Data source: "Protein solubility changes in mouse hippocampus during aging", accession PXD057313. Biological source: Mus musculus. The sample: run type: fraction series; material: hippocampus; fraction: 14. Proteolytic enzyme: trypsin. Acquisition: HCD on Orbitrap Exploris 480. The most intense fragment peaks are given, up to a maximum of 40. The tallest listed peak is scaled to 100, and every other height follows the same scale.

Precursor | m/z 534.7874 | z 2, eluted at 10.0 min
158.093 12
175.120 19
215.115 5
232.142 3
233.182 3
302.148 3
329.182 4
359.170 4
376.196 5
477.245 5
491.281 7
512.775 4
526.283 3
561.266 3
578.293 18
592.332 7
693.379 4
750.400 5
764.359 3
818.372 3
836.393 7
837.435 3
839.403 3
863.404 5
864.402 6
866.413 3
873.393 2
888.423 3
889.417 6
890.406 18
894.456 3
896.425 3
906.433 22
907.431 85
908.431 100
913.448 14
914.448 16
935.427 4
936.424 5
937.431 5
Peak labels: y1 +R at 175.120; y2 +G at 232.142; y4 +GS at 376.196; y5 +T at 477.245; y6 +T at 578.293; b2 +(+304.21)-GE at 491.281; b3 +T at 592.332; b4 +T at 693.379; b5 +G at 750.400; b6 +S at 837.435; b7 +G at 894.456; y1-17 at 158.093; y2-17 at 215.115; y3-17 at 302.148; y4-17 at 359.170; y6-17 at 561.266
Likeliest peptide: (+304.21)-GETTGSGR (high)
Mods: a TMTpro tag on the N-terminus
Elemental formula: C36[13C]7H74N12[15N]2O17
Calculated mass: 1067.5532 Da
Bond coverage: 6 of 7
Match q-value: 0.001
Precursor neutral mass: 1067.560 Da